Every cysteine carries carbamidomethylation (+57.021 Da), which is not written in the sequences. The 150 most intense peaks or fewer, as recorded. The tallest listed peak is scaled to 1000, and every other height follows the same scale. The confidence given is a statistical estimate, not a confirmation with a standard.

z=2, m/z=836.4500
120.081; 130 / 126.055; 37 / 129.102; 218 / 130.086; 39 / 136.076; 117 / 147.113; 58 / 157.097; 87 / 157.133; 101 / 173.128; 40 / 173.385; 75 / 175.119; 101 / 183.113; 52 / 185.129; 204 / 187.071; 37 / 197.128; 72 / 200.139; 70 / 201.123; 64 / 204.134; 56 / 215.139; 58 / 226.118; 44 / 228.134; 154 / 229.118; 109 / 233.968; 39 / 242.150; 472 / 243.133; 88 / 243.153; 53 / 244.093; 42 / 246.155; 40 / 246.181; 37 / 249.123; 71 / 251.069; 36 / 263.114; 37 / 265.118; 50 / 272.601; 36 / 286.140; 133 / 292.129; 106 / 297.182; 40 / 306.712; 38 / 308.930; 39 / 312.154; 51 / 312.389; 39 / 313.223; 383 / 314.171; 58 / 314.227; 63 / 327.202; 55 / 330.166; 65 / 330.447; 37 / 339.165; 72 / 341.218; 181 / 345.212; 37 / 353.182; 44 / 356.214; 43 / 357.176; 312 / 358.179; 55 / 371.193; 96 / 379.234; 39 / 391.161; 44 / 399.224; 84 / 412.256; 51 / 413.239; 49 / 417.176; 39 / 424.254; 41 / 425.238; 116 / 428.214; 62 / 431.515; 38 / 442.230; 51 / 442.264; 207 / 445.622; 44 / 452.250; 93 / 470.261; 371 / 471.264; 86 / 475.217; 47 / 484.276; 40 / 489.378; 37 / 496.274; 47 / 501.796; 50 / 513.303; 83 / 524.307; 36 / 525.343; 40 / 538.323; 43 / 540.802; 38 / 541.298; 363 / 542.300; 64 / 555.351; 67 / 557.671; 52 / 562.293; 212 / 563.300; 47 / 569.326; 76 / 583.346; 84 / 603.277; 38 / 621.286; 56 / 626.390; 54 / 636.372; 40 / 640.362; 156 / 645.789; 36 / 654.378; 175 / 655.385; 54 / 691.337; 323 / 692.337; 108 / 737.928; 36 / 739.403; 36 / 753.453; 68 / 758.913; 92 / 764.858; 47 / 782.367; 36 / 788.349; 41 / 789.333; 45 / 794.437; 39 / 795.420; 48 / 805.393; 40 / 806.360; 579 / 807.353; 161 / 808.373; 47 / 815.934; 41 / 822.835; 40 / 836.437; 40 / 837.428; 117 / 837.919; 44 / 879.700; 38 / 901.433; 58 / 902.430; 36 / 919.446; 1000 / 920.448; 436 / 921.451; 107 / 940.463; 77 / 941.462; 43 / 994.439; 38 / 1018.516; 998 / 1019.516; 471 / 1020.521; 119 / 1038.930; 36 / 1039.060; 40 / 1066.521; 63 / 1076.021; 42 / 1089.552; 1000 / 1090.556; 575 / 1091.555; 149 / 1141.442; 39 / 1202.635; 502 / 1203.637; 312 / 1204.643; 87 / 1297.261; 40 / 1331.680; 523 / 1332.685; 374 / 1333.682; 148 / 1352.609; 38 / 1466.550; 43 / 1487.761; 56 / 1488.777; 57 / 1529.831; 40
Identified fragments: 1089.552 y10, 919.446 y8, 1018.516 y9, 806.360 y7, 1090.556 y10 M+1, 1331.680 y12, 1202.635 y11, 242.150 b3, 1019.516 y9 M+1, 920.448 y8 M+1, 313.223 a4, 1332.685 y12 M+1, 470.261 b5, 691.337 y6, 357.176 internal AGVE, 1203.637 y11 M+1, 129.102 internal GV-28, 562.293 y5, 442.264 a5, 185.129 b2, 341.218 b4, 654.378 b7, 228.134 internal AGV, 1091.555 y10 M+2, 1333.682 y12 M+2, 286.140 internal GVE, 1020.521 y9 M+2, 229.118 internal VE, 692.337 y6 M+1, 921.451 y8 M+2, 157.133 a2, 175.119 y1, 452.250 b5-18, 243.133 internal EL, 1204.643 y11 M+2, 157.097 internal GV, 471.264 b5 M+1, 399.224 internal GVEL, 583.346 b6, 753.453 b8, 555.351 a6, 201.123 internal VE-28, 314.227 a4 M+1, 215.139 internal EL-28, 314.171 internal ELA, 901.433 y8-18, 1488.777 y14 M+1, 1487.761 y14, 358.179 internal AGVE M+1, 655.385 b7 M+1, 626.390 a7, 243.153 b3 M+1, 413.239 internal VELA, 563.300 y5 M+1, 789.333 y7-17, 244.093 internal EN, 788.349 y7-18, 246.155 y2, 636.372 b7-18, 902.430 y8-18 M+1
Proposed sequence: IAGVELAVIDENTTAR, 99%
Formula: C71H122N20O26; Mass error: +0.9 ppm; Bond coverage: 12 of 15; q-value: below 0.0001

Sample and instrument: Experimental condition: organism: human gut microbiota; material: fecal microbes (stool). The digestion used trypsin. Spectra from Orbitrap Fusion, fragmentation method HCD.